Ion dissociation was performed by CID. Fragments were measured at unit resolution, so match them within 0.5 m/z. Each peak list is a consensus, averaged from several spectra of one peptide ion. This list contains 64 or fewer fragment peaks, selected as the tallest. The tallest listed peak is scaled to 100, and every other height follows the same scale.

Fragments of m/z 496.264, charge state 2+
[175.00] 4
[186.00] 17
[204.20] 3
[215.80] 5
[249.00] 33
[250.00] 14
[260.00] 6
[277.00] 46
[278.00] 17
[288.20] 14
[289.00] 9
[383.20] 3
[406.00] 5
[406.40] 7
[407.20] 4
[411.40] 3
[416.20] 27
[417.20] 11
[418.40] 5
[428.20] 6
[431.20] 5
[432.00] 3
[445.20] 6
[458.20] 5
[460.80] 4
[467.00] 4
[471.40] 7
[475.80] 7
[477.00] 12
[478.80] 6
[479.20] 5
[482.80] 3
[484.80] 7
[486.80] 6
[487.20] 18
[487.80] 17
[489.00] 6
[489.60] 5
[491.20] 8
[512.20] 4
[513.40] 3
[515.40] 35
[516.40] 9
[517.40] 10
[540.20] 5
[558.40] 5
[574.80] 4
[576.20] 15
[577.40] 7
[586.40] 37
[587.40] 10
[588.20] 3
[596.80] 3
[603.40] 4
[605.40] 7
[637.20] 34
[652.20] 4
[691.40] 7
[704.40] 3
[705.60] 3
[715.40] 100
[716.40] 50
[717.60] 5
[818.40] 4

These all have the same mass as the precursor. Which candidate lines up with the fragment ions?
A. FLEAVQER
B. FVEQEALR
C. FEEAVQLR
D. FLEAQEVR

Best fit: C
Matching b and y ions: 3 for A, 4 for B, 11 for C and 2 for D.

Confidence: very strong
Fragment assignments: y_1 175.00 | a_2 249.00 | b_2 277.00 | y_2 288.20 | y_3 416.20 | b_4 477.00 | prec-18^2 487.20 | y_4 515.40 | y_4 iso1 516.40 | b_5 576.20 | y_5 586.40 | y_5 iso1 587.40 | b_6 704.40 | y_6 715.40 | y_6 iso1 716.40